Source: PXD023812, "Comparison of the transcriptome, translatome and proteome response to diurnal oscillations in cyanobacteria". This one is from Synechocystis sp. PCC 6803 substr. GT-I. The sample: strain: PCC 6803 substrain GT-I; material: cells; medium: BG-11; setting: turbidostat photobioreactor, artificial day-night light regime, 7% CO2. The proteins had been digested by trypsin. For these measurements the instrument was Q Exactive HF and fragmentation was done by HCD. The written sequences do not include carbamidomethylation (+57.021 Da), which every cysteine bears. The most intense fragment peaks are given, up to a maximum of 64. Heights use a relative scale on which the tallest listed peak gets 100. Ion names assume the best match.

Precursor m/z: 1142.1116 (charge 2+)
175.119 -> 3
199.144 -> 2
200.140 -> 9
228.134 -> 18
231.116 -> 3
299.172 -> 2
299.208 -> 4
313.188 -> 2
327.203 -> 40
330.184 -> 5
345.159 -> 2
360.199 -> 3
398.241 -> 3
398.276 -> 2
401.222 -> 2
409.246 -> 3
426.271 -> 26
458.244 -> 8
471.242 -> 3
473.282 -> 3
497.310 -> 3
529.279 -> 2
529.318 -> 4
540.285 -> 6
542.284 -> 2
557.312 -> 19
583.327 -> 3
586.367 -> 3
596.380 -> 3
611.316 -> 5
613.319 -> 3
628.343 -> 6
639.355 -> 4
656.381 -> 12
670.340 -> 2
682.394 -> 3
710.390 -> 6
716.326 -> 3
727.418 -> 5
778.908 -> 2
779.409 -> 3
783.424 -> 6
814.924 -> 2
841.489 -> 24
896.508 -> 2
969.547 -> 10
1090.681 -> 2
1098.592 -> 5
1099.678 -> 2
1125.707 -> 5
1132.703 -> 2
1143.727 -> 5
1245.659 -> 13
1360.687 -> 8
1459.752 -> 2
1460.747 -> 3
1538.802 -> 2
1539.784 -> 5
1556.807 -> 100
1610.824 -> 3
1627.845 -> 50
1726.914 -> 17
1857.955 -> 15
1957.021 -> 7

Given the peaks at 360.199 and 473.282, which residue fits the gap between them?
A gap of 113.083 fits leucine or isoleucine (L/I), residue mass 113.084.

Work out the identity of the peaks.
175.119 is y1 +R; 360.199 is y3 +NA; 473.282 is y4 +L; 586.367 is y5 +L; 841.489 is y8 +PGT; 969.547 is y9 +Q; 1098.592 is y10 +E; 1245.659 is y11 +F; 1360.687 is y12 +D; 1459.752 is y13 +V; 1556.807 is y14 +P; 778.908 is y14^2; 1627.845 is y15 +A; 1726.914 is y16 +V; 1857.955 is y17 +M; 1957.021 is y18 +V; 228.134 is b2 +NL; 327.203 is b3 +V; 426.271 is b4 +V; 557.312 is b5 +M; 656.381 is b6 +V; 727.418 is b7 +A; 1539.784 is b14; 1538.802 is y14-18; 1610.824 is y15-17; 409.246 is b4-17; 540.285 is b5-17; 639.355 is b6-17; 710.390 is b7-17; 200.140 is a2; 299.208 is a3; 398.276 is a4; 529.318 is a5; 199.144 is internal VV; 231.116 is internal VM; 299.172 is internal LNA; 330.184 is internal VVM; 401.222 is internal VMVA; 716.326 is internal PVDFEQ; 779.409 is y14^2 iso1; 1460.747 is y13 iso1

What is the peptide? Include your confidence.
NLVVMVAPVDFEQPGTLLNAR
ID confidence: 0.99

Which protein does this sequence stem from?
Poly(3-hydroxyalkanoate) polymerase subunit PhaC (phaC, P73390), residues 183 to 203.